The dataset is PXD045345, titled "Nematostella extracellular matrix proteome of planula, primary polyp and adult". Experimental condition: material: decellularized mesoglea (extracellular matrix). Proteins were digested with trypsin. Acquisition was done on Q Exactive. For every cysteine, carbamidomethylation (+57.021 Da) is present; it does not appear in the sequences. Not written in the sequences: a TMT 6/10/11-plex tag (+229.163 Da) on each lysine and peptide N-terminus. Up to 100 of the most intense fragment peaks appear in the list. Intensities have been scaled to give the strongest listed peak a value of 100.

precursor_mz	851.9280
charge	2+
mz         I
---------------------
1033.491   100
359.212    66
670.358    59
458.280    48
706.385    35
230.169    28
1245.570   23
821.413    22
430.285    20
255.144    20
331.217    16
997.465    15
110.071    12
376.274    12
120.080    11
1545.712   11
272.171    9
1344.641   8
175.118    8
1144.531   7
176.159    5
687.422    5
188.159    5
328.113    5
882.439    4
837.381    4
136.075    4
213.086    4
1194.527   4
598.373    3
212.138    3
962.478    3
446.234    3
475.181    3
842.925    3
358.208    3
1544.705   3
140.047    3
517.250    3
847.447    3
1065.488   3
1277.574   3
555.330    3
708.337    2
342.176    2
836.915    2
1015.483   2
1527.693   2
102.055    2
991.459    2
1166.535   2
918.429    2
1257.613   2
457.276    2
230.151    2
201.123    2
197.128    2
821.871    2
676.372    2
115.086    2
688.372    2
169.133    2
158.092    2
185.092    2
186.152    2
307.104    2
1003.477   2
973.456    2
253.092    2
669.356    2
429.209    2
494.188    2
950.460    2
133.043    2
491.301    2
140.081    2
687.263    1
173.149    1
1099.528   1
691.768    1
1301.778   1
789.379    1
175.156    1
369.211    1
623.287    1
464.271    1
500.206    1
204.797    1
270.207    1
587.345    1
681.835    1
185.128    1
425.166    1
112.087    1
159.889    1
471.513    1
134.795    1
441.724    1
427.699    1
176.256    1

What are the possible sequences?
EVPDPDDFISSPR
Match probability: 0.99
Other possibilities: n/a

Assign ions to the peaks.
Imm-E 102.06, Imm-R-NH3 112.09, Imm-F 120.08, y(1)-NH3 158.09, internal-VP-CO 169.13, y(1) 175.12, internal-SP 185.09, internal-VP 197.13, internal-IS 201.12, internal-PD 213.09, tag ion 230.17, y(2)-NH3 255.14, y(2) 272.17, internal-DPD 328.11, a(1) 331.22, y(3)-NH3 342.18, b(1) 359.21, internal-PDPD 425.17, y(4)-NH3 429.21, a(2) 430.29, y(4) 446.23, b(2) 458.28, internal-PDDF 475.18, y(9)^2+ 517.25, b(3) 555.33, y(11)^2+ 623.29, b(4) 670.36, internal-PDPDDF 687.26, y(6)-H2O 688.37, y(6) 706.39, y(7) 821.41, prec-H2O^2+ 842.93, b(6) 882.44, y(8)-H2O 918.43, b(7) 997.47, y(9)-H2O 1015.48, y(9) 1033.49, b(8) 1144.53, y(11) 1245.57, b(9) 1257.61, b(10) 1344.64

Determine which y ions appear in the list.
y1, y2, y4, y6, y7, y9 and y11.

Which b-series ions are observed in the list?
b1, b2, b3, b4, b6, b7, b8, b9 and b10.

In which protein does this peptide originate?
Calx-beta domain-containing protein (NEMVEDRAFT_v1g246781, A7SQL7), residues 341 to 353.

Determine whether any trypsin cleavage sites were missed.
None present.